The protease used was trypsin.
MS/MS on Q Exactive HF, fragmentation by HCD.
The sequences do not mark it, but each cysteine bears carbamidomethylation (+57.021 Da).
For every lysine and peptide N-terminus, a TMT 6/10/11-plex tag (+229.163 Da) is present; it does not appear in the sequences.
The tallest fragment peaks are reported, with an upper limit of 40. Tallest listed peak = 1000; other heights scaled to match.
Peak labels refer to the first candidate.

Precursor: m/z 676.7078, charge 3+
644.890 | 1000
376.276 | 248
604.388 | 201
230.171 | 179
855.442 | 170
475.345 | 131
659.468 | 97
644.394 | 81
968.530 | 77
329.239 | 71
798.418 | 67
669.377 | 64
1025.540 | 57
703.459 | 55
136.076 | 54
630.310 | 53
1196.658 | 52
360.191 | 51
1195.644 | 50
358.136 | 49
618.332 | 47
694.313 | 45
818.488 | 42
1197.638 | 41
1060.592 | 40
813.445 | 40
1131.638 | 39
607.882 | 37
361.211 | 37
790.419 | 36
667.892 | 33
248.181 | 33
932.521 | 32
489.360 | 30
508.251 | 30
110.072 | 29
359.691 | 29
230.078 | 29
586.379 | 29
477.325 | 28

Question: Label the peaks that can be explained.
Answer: intact tag = 230.17, b1+ = 329.24, internal-GAND = 358.14, y1+ = 376.28, y2+ = 475.35, y3-H2O+ = 586.38, y3+ = 604.39, b5+ = 669.38, y4+ = 703.46, b6+ = 798.42, y5+ = 818.49, b7+ = 855.44, y6+ = 932.52, b8+ = 968.53, b9+ = 1025.54, y8+ = 1060.59

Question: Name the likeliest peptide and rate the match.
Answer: VPEGGEGIGANDVEVK (secure)